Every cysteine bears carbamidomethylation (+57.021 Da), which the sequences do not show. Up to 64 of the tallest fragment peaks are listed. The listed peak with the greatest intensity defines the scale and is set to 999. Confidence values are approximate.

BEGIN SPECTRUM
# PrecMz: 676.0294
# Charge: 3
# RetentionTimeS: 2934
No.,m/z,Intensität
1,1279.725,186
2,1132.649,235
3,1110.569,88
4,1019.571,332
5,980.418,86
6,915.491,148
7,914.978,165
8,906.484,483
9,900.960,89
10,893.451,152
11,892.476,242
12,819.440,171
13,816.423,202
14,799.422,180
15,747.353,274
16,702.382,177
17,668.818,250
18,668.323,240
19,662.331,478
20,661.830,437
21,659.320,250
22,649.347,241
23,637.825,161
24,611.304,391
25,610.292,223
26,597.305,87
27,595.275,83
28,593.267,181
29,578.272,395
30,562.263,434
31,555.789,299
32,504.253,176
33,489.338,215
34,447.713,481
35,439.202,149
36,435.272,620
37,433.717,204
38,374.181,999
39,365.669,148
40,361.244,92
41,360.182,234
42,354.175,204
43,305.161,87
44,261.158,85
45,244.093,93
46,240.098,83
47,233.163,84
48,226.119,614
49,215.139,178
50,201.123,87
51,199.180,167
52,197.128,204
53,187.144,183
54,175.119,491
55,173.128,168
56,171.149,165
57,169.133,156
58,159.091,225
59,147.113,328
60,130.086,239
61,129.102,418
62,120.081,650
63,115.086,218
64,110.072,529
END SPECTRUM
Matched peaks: 147.11 y1; 361.24 y3; 489.34 y4; 906.48 y8; 1019.57 y9; 1132.65 y10; 1279.73 y11; 226.12 b2; 354.18 b3; 610.29 b6; 747.35 b7; 374.18 b7++; 447.71 b8++; 504.25 b9++; 129.10 y1-H2O; 130.09 y1-NH3; 892.48 y16-NH3++; 593.27 b6-NH3; 365.67 b7-NH3++; 439.20 b8-NH3++; 173.13 internal LS-CO; 187.14 internal TI-CO; 197.13 internal TI-H2O; 201.12 internal LS; 215.14 internal TI; 233.16 internal FL-CO; 261.16 internal FL; 110.07 imm(H); 120.08 imm(F)
Assignment: PQQNAAHFLLSTNDKTIK (99%)
Elemental formula: C89H144N26O28 | Mass error: +1.0 ppm | Protein match: Serine/threonine-protein phosphatase 2A 55 kDa regulatory subunit B delta isoform (PPP2R2D, Q66LE6) | Location: 109-126 | Neutral mass: 2025.066 Da

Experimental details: This sample is of Homo sapiens origin. The method of fragmentation was HCD.